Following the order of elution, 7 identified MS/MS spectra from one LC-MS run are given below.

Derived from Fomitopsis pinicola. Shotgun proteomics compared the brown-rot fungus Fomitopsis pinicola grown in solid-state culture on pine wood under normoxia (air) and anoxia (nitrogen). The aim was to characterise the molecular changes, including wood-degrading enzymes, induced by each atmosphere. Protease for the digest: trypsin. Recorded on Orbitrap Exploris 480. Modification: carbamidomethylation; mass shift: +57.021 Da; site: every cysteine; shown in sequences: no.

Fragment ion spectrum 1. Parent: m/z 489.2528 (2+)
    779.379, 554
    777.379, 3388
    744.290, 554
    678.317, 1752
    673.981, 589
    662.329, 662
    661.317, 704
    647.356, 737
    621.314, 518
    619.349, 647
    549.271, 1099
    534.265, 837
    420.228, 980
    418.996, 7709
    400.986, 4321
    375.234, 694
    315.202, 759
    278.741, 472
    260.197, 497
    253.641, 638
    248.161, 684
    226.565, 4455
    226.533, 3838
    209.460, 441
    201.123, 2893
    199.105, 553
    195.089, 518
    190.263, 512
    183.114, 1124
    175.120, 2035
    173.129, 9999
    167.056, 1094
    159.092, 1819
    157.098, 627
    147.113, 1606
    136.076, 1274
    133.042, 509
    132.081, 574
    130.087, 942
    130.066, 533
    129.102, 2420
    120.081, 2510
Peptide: SIVEECLK
Estimated probability: 0.99
Formula: C41H72N10O15S; Calculated monoisotopic mass: 976.4899 Da; Precursor error: +1.1 ppm; Cleavages seen: 6 of 7; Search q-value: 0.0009
Annotation:
    779.379, 554 [?]
    777.379, 3388 [y6]
    744.290, 554 [?]
    678.317, 1752 [y5]
    673.981, 589 [?]
    662.329, 662 [?]
    661.317, 704 [?]
    647.356, 737 [?]
    621.314, 518 [?]
    619.349, 647 [?]
    549.271, 1099 [y4]
    534.265, 837 [?]
    420.228, 980 [y3]
    418.996, 7709 [?]
    400.986, 4321 [?]
    375.234, 694 [?]
    315.202, 759 [?]
    278.741, 472 [?]
    260.197, 497 [y2]
    253.641, 638 [?]
    248.161, 684 [?]
    226.565, 4455 [?]
    226.533, 3838 [?]
    209.460, 441 [?]
    201.123, 2893 [b2]
    199.105, 553 [?]
    195.089, 518 [?]
    190.263, 512 [?]
    183.114, 1124 [b2-H2O]
    175.120, 2035 [?]
    173.129, 9999 [a2]
    167.056, 1094 [?]
    159.092, 1819 [?]
    157.098, 627 [?]
    147.113, 1606 [y1]
    136.076, 1274 [?]
    133.042, 509 [immonium C(cam)]
    132.081, 574 [?]
    130.087, 942 [y1-NH3]
    130.066, 533 [?]
    129.102, 2420 [y1-H2O]
    120.081, 2510 [?]

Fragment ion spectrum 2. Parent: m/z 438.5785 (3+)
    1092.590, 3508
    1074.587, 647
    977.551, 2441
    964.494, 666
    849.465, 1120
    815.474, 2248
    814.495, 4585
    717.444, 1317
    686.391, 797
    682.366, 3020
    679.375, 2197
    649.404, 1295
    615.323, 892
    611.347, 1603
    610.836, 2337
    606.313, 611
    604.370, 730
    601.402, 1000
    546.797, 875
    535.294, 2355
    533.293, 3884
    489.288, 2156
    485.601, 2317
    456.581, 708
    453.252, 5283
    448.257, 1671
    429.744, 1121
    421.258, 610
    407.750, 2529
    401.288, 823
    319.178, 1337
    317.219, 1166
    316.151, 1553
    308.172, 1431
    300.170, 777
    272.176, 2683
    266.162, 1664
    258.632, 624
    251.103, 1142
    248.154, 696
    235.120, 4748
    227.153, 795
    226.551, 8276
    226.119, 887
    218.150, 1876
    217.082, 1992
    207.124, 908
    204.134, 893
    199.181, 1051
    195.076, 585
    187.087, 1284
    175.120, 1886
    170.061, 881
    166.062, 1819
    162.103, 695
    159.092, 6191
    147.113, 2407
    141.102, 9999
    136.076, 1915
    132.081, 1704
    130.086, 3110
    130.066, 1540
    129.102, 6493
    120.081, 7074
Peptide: VAHINFVSEVAK
Estimated probability: 0.99
Formula: C60H96N16O17; Calculated monoisotopic mass: 1312.7139 Da; Precursor error: -0.2 ppm; Cleavages seen: 8 of 11; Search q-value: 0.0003
Annotation:
    1092.590, 3508 [?]
    1074.587, 647 [?]
    977.551, 2441 [?]
    964.494, 666 [?]
    849.465, 1120 [?]
    815.474, 2248 [?]
    814.495, 4585 [?]
    717.444, 1317 [?]
    686.391, 797 [?]
    682.366, 3020 [b6]
    679.375, 2197 [?]
    649.404, 1295 [?]
    615.323, 892 [?]
    611.347, 1603 [?]
    610.836, 2337 [?]
    606.313, 611 [?]
    604.370, 730 [?]
    601.402, 1000 [?]
    546.797, 875 [?]
    535.294, 2355 [b5]
    533.293, 3884 [y5]
    489.288, 2156 [?]
    485.601, 2317 [?]
    456.581, 708 [?]
    453.252, 5283 [?]
    448.257, 1671 [?]
    429.744, 1121 [?]
    421.258, 610 [b4]
    407.750, 2529 [?]
    401.288, 823 [?]
    319.178, 1337 [?]
    317.219, 1166 [y3]
    316.151, 1553 [internal VSE]
    308.172, 1431 [b3]
    300.170, 777 [?]
    272.176, 2683 [?]
    266.162, 1664 [?]
    258.632, 624 [?]
    251.103, 1142 [?]
    248.154, 696 [?]
    235.120, 4748 [?]
    227.153, 795 [?]
    226.551, 8276 [?]
    226.119, 887 [?]
    218.150, 1876 [y2]
    217.082, 1992 [?]
    207.124, 908 [?]
    204.134, 893 [?]
    199.181, 1051 [?]
    195.076, 585 [?]
    187.087, 1284 [?]
    175.120, 1886 [?]
    170.061, 881 [?]
    166.062, 1819 [?]
    162.103, 695 [?]
    159.092, 6191 [?]
    147.113, 2407 [y1]
    141.102, 9999 [?]
    136.076, 1915 [?]
    132.081, 1704 [?]
    130.086, 3110 [y1-NH3]
    130.066, 1540 [?]
    129.102, 6493 [y1-H2O]
    120.081, 7074 [immonium F]

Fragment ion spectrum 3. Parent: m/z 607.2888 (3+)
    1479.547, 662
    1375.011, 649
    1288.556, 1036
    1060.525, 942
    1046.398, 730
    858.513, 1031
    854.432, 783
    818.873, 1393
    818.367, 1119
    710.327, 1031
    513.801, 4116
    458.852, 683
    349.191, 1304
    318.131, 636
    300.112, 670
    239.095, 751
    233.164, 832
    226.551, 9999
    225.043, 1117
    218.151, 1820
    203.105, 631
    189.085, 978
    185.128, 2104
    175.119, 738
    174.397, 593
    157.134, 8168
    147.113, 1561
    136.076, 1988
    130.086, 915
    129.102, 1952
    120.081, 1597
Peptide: AISETEEHDFAQLMAK
Estimated probability: 0.90
Formula: C78H122N20O28S; Calculated monoisotopic mass: 1818.8458 Da; Precursor error: -0.7 ppm; Cleavages seen: 6 of 15; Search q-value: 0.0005
Annotation:
    1479.547, 662 [?]
    1375.011, 649 [?]
    1288.556, 1036 [?]
    1060.525, 942 [y9]
    1046.398, 730 [?]
    858.513, 1031 [?]
    854.432, 783 [?]
    818.873, 1393 [y14 2+ isotope]
    818.367, 1119 [y14 2+]
    710.327, 1031 [y12 2+]
    513.801, 4116 [?]
    458.852, 683 [?]
    349.191, 1304 [y3]
    318.131, 636 [internal SET]
    300.112, 670 [?]
    239.095, 751 [?]
    233.164, 832 [?]
    226.551, 9999 [?]
    225.043, 1117 [?]
    218.151, 1820 [y2]
    203.105, 631 [?]
    189.085, 978 [?]
    185.128, 2104 [b2]
    175.119, 738 [?]
    174.397, 593 [?]
    157.134, 8168 [a2]
    147.113, 1561 [y1]
    136.076, 1988 [?]
    130.086, 915 [y1-NH3]
    129.102, 1952 [y1-H2O]
    120.081, 1597 [immonium F]

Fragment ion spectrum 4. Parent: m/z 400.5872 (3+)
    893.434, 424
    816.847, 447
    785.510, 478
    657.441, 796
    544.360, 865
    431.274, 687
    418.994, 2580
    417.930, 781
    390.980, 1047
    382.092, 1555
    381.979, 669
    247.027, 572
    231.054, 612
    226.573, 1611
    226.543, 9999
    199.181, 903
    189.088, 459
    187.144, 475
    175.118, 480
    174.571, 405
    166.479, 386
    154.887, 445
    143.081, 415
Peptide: STLLQILAGKR
Estimated probability: 0.90
Formula: C53H98N16O15; Calculated monoisotopic mass: 1198.7398 Da; Precursor error: +0.0 ppm; Cleavages seen: 6 of 10; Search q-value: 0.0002
Annotation:
    893.434, 424 [?]
    816.847, 447 [?]
    785.510, 478 [y7]
    657.441, 796 [y6]
    544.360, 865 [y5]
    431.274, 687 [y4]
    418.994, 2580 [?]
    417.930, 781 [?]
    390.980, 1047 [?]
    382.092, 1555 [?]
    381.979, 669 [?]
    247.027, 572 [?]
    231.054, 612 [?]
    226.573, 1611 [?]
    226.543, 9999 [?]
    199.181, 903 [?]
    189.088, 459 [b2]
    187.144, 475 [?]
    175.118, 480 [y1]
    174.571, 405 [?]
    166.479, 386 [?]
    154.887, 445 [?]
    143.081, 415 [?]

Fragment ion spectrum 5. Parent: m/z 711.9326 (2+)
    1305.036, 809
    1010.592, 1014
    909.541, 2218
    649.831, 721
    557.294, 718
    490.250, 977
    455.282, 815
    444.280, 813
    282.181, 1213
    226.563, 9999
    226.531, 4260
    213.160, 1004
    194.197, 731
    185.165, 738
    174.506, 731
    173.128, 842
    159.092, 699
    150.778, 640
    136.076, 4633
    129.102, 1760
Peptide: IVSITPPTGLPVTK
Estimated probability: 0.90
Formula: C66H115N15O19; Calculated monoisotopic mass: 1421.8494 Da; Precursor error: +0.9 ppm; Cleavages seen: 4 of 13; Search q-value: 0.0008
Annotation:
    1305.036, 809 [?]
    1010.592, 1014 [y10]
    909.541, 2218 [y9]
    649.831, 721 [?]
    557.294, 718 [?]
    490.250, 977 [?]
    455.282, 815 [?]
    444.280, 813 [y4]
    282.181, 1213 [b3-H2O]
    226.563, 9999 [?]
    226.531, 4260 [?]
    213.160, 1004 [b2]
    194.197, 731 [?]
    185.165, 738 [a2]
    174.506, 731 [?]
    173.128, 842 [?]
    159.092, 699 [?]
    150.778, 640 [?]
    136.076, 4633 [?]
    129.102, 1760 [y1-H2O]

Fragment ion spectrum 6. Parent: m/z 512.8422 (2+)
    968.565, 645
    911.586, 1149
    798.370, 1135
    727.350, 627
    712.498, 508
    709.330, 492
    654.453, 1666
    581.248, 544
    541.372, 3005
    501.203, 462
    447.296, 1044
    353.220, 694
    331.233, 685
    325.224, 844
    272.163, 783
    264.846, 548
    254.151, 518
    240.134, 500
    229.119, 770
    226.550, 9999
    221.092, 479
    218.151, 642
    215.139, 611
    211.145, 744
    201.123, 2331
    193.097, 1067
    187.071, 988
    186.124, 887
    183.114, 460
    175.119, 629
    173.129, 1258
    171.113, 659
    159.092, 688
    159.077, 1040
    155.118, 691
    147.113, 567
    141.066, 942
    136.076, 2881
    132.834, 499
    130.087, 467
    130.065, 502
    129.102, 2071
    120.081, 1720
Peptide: LGTVLPILAK
Estimated probability: 0.99
Formula: C49H89N11O12; Calculated monoisotopic mass: 1023.6692 Da; Precursor error: +0.6 ppm; Cleavages seen: 8 of 9; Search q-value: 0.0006
Annotation:
    968.565, 645 [?]
    911.586, 1149 [y9]
    798.370, 1135 [?]
    727.350, 627 [?]
    712.498, 508 [?]
    709.330, 492 [?]
    654.453, 1666 [y6]
    581.248, 544 [?]
    541.372, 3005 [y5]
    501.203, 462 [?]
    447.296, 1044 [y9-H2O 2+]
    353.220, 694 [b4-H2O]
    331.233, 685 [y3]
    325.224, 844 [?]
    272.163, 783 [b3]
    264.846, 548 [?]
    254.151, 518 [b3-H2O]
    240.134, 500 [?]
    229.119, 770 [?]
    226.550, 9999 [?]
    221.092, 479 [?]
    218.151, 642 [y2]
    215.139, 611 [?]
    211.145, 744 [?]
    201.123, 2331 [y2-NH3]
    193.097, 1067 [?]
    187.071, 988 [?]
    186.124, 887 [?]
    183.114, 460 [?]
    175.119, 629 [?]
    173.129, 1258 [?]
    171.113, 659 [b2]
    159.092, 688 [?]
    159.077, 1040 [?]
    155.118, 691 [?]
    147.113, 567 [y1]
    141.066, 942 [?]
    136.076, 2881 [?]
    132.834, 499 [?]
    130.087, 467 [y1-NH3]
    130.065, 502 [?]
    129.102, 2071 [y1-H2O]
    120.081, 1720 [?]

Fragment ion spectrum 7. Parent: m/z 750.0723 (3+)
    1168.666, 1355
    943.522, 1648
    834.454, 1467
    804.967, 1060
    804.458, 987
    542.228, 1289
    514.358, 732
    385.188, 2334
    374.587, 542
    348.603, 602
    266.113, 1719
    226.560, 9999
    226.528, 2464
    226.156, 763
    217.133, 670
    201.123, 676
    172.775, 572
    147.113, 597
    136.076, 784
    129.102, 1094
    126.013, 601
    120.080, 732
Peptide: [Gln->pyro-Glu]-QGPFEVGTAPIPKPGPGEVLFK
Estimated probability: 0.90
Formula: C107H162N24O29; Calculated monoisotopic mass: 2247.1940 Da; Precursor error: +0.5 ppm; Cleavages seen: 6 of 21; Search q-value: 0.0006
Annotation:
    1168.666, 1355 [y11]
    943.522, 1648 [y9]
    834.454, 1467 [?]
    804.967, 1060 [?]
    804.458, 987 [y16 2+]
    542.228, 1289 [b5]
    514.358, 732 [?]
    385.188, 2334 [?]
    374.587, 542 [?]
    348.603, 602 [?]
    266.113, 1719 [b3]
    226.560, 9999 [?]
    226.528, 2464 [?]
    226.156, 763 [?]
    217.133, 670 [?]
    201.123, 676 [?]
    172.775, 572 [?]
    147.113, 597 [y1]
    136.076, 784 [?]
    129.102, 1094 [y1-H2O]
    126.013, 601 [?]
    120.080, 732 [immonium F]